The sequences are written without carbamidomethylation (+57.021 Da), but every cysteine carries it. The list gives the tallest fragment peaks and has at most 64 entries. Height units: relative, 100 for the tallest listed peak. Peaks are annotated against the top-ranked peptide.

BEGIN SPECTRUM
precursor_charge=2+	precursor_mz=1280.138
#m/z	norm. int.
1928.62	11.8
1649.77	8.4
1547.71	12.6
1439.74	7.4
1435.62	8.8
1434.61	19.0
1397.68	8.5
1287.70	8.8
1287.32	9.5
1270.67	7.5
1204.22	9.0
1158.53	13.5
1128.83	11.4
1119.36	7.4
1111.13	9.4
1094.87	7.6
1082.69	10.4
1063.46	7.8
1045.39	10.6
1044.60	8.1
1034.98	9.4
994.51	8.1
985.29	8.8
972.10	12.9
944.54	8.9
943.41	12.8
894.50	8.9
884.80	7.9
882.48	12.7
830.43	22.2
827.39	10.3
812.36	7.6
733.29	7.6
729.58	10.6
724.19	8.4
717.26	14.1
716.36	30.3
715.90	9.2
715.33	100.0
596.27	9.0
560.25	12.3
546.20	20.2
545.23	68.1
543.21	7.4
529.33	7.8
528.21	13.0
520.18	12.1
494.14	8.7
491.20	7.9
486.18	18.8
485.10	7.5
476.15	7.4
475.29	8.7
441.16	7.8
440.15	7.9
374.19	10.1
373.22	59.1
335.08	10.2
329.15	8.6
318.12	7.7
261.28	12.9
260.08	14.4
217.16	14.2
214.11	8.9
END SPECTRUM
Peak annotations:
335.08,y2 +CR
545.23,y4 +PI
715.33,y6 +GL
830.43,y7 +D
943.41,y8 +L
1044.60,y9 +T
1158.53,y10 +N
1287.70,y11 +E
1434.61,y12 +F
1547.71,y13 +L
882.48,y15++ +DT
373.22,b3 +LMQ
486.18,b4 +L
318.12,y2-NH3
528.21,y4-NH3
812.36,y7-H2O
1270.67,y11-NH3
894.50,b7-NH3
994.51,b8-H2O
217.16,a2
374.19,b3 iso1
546.20,y4 iso1
944.54,y8 iso1
1435.62,y12 iso1
Interpretation: LMQLFYDTLFENTLDGLPICR
P(correct): 99%
Other candidates: none
Formula: C116H179N27O34S2; Matched intensity: 55%; Backbone bonds with an ion: 13 of 20; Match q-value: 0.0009; Source protein: Alpha-glucosidase (Tery_4624, Q10VX8); Location: 731-751; Protein's organism: Trichodesmium erythraeum; Residues the ladder does not order: L1-Q3, F5-Y6, D7-T8, G16-L17, P18-I19, C20-R21

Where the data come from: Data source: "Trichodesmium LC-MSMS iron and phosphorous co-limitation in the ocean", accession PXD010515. Organism: Trichodesmium erythraeum IMS101. The sample: strain: IMS101. Proteolysis was carried out with trypsin. Acquisition instrument: Orbitrap Fusion. MS2 resolution: low (0.5 m/z tolerance).